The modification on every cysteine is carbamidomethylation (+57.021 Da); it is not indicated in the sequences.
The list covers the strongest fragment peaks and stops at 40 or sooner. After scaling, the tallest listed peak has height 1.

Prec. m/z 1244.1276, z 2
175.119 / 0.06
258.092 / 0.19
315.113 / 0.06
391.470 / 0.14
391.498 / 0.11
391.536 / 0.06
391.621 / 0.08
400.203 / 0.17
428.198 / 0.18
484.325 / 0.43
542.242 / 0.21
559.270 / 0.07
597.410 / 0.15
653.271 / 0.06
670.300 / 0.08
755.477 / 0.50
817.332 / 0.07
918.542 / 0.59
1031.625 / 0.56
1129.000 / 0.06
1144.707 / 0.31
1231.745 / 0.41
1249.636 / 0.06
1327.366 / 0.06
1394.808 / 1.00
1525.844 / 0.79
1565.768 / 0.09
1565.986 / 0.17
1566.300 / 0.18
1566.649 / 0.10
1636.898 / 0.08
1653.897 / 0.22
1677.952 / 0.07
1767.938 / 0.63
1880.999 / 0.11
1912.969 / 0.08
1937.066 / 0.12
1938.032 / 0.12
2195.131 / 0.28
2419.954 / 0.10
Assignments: 175.119 y1+; 258.092 internal PC; 315.113 internal PCG; 428.198 internal PCGL; 484.325 y4+; 542.242 internal PCGLN; 597.410 y5+; 670.300 internal PCGLNQ; 755.477 y7+; 918.542 y8+; 1031.625 y9+; 1144.707 y10+; 1231.745 y11+; 1394.808 y12+; 1525.844 y13+; 1653.897 y14+; 1767.938 y15+; 1938.032 y17+; 2195.131 y19+
Sequences that fit:
1. YEPCGLNQMYSLLYGTLPIVR (0.99)
Formula: C113H175N27O32S2 | Calculated mass: 2486.2338 Da

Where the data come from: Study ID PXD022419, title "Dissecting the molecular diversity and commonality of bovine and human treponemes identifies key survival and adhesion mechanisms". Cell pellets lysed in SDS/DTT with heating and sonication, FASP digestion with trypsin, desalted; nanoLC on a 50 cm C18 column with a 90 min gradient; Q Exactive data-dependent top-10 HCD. The sample: organism: Treponema phagedenis; material: cell pellet. The digest was prepared with trypsin. MS/MS acquired on Q Exactive.